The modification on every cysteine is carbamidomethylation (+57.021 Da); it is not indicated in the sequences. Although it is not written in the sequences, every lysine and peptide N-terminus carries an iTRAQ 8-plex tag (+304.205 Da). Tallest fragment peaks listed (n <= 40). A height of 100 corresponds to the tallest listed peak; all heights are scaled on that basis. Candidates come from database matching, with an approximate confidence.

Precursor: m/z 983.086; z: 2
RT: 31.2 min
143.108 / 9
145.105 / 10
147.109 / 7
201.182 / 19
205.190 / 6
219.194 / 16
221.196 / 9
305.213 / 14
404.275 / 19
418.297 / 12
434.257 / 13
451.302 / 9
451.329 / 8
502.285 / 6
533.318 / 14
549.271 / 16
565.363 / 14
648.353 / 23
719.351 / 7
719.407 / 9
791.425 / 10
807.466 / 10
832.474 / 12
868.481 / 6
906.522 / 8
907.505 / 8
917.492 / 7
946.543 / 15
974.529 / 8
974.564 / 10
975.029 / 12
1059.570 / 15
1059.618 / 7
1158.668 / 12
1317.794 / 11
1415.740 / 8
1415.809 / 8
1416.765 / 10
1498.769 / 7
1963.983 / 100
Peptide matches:
- LDDAINIVNQNK, almost certain, 99%
Modifications: only the fixed ones
Calculated monoisotopic mass: 1964.1152 Da
Explained intensity: 28%
Order not fixed by the main ion series: A4-I5, N6-I7, N9-Q10, N11-K12
Ion assignments:
143.108 / 9 <?>
145.105 / 10 <?>
147.109 / 7 <?>
201.182 / 19 <?>
205.190 / 6 <?>
219.194 / 16 <?>
221.196 / 9 <?>
305.213 / 14 <tag ion>
404.275 / 19 <?>
418.297 / 12 <b1>
434.257 / 13 <?>
451.302 / 9 <?>
451.329 / 8 <?>
502.285 / 6 <?>
533.318 / 14 <b2>
549.271 / 16 <?>
565.363 / 14 <y2>
648.353 / 23 <b3>
719.351 / 7 <?>
719.407 / 9 <?>
791.425 / 10 <?>
807.466 / 10 <y4>
832.474 / 12 <b5>
868.481 / 6 <?>
906.522 / 8 <y5>
907.505 / 8 <?>
917.492 / 7 <?>
946.543 / 15 <?>
974.529 / 8 <?>
974.564 / 10 <parent-NH3(2+)>
975.029 / 12 <?>
1059.570 / 15 <?>
1059.618 / 7 <b7>
1158.668 / 12 <b8>
1317.794 / 11 <y9>
1415.740 / 8 <?>
1415.809 / 8 <?>
1416.765 / 10 <?>
1498.769 / 7 <?>
1963.983 / 100 <?>

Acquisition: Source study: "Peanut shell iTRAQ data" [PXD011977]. The sample was obtained from Arachis hypogaea. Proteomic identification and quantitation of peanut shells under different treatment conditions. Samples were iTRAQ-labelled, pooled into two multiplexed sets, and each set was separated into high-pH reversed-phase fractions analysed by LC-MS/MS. Sample conditions: run type: fraction series; material: shell; extract: high-pH reversed-phase peptide fraction; itraq channels: mixed treatment conditions. The digest was prepared with trypsin. For these measurements the instrument was TripleTOF 5600.